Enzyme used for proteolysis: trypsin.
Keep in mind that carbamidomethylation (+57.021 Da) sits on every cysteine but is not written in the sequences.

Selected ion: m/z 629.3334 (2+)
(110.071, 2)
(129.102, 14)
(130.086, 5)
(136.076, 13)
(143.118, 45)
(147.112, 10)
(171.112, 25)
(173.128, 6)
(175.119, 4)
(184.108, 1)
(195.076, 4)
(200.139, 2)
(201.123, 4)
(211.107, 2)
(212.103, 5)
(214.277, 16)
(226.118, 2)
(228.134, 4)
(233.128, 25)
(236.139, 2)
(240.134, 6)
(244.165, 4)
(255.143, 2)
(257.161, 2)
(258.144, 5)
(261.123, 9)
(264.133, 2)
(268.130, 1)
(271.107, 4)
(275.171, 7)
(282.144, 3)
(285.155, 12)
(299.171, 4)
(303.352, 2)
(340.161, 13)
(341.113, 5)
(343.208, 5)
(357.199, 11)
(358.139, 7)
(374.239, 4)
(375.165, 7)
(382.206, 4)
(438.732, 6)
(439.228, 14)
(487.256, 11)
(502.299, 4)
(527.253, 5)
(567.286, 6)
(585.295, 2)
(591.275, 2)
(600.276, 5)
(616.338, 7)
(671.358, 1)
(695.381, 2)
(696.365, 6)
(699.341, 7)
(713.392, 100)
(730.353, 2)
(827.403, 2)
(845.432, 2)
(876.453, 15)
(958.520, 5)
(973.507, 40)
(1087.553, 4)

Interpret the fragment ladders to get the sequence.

A neutral mass of 1256.652 Da follows from the precursor at m/z 629.3334 with charge 2+.

The y ions, taken from the C-terminus, build up from water plus a proton (19.018):
y1 147.112: +128.094 = K
y2 275.171: +128.059 = Q
y3 374.239: +99.068 = V
y4 502.299: +128.060 = Q
y5 616.338: +114.039 = N
y6 713.392: +97.054 = P
y7 876.453: +163.061 = Y
y8 973.507: +97.054 = P
y9 1087.553: +114.046 = N
From: last y ion; to: whole peptide (MH+); difference: 170.11 = a gap (could be A + V, or G + L/I, in either order)

The b-ion series, read from the N-terminus, with a start of 1.007 (one proton):
b2 171.112: +170.105 = a gap (could be A + V, or G + L/I, in either order)
b3 285.155: +114.043 = N
b4 382.206: +97.051 = P

Result: (170.105 Da)NPYPNQVQK, incomplete where a mass is shown.

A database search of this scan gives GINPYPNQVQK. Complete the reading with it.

GI accounts for the 170.105 gap (calc. 170.106).
The peptide's calculated mass is 1256.651 Da.

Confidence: almost certain
Fragment matches:
y1 +K: 147.112
y2 +Q: 275.171
y3 +V: 374.239
y4 +Q: 502.299
y5 +N: 616.338
y6 +P: 713.392
y6^2+: 357.199
y7 +Y: 876.453
y7^2+: 438.732
y8 +P: 973.507
y8^2+: 487.256
y9 +N: 1087.553
b2 +GI: 171.112
b3 +N: 285.155
b4 +P: 382.206
y1-H2O: 129.102
y1-NH3: 130.086
y2-NH3: 258.144
y6-NH3: 696.365
b3-NH3: 268.130
a2: 143.118
a3: 257.161
int. NP-CO: 184.108
int. IN-CO: 200.139
int. NP: 212.103
int. IN: 228.134
int. PY-CO: 233.128
int. PY: 261.123
int. PNQ: 340.161
int. NPY: 375.165
int. PNQV: 439.228
int. PNQVQ: 567.286
int. PYPNQ: 600.276
int. PYPNQV: 699.341
immonium Y: 136.076